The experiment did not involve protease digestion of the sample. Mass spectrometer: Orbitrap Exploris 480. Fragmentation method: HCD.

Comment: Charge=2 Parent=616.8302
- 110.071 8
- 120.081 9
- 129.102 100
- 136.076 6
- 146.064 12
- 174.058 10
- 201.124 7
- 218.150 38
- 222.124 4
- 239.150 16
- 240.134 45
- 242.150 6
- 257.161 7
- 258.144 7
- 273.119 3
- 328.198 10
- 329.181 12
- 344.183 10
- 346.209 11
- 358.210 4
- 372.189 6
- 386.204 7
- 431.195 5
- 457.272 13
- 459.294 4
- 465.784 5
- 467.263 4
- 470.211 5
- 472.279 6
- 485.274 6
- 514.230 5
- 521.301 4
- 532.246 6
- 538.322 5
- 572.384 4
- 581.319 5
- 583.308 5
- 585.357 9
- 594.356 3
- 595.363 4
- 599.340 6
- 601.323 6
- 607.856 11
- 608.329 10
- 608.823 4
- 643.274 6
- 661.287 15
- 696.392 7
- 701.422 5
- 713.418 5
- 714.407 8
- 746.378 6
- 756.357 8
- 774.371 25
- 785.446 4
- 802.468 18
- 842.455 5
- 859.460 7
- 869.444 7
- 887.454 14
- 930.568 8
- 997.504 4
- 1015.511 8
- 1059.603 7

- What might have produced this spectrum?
  #1 [+42.0106]-MEKTELIQKA (0.99)

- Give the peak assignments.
  146.064 [a1] | 174.058 [b1] | 201.124 [y2-NH3] | 218.150 [y2] | 240.134 [int(EK-H2O)] | 242.150 [int(IQ)] | 257.161 [int(QK)] | 258.144 [int(EK)] | 328.198 [y3-H2O] | 329.181 [y3-NH3] | 344.183 [int(TEL)] | 346.209 [y3] | 431.195 [b3] | 457.272 [y8-NH3 2+] | 459.294 [y4] | 465.784 [y8 2+] | 472.279 [int(KTEL)] | 514.230 [b4-H2O] | 521.301 [y9-H2O 2+] | 532.246 [b4] | 572.384 [y5] | 643.274 [b5-H2O] | 661.287 [b5] | 701.422 [y6] | 746.378 [a6] | 756.357 [b6-H2O] | 774.371 [b6] | 785.446 [y7-NH3] | 802.468 [y7] | 859.460 [a7] | 869.444 [b7-H2O] | 887.454 [b7] | 930.568 [y8] | 997.504 [b8-H2O] | 1015.511 [b8] | 1059.603 [y9]

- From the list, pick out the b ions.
  b1, b3, b4, b5, b6, b7 and b8.